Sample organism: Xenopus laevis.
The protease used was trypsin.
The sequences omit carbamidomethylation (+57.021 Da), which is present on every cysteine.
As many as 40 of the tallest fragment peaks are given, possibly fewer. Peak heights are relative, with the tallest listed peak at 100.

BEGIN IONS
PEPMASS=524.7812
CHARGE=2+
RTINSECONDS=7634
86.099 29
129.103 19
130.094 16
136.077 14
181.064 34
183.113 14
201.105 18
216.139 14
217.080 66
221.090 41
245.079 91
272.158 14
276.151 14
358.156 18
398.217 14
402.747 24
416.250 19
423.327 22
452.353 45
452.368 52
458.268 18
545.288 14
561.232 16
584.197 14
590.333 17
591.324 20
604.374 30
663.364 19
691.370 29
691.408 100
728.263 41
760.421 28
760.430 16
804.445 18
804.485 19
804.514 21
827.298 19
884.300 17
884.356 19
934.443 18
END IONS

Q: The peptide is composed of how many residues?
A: 9 residues long.

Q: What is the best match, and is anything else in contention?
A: {"DELSSKLEK": "99%"}

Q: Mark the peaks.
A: Imm-L/I at 86.099, y1-H2O at 129.103, a2 at 217.080, b2 at 245.079, y2 at 276.151, b3 at 358.156, y7 2+ at 402.747, LSSK internal at 416.250, y8-H2O 2+ at 458.268, y5 at 604.374, y6 at 691.408, y7 at 804.485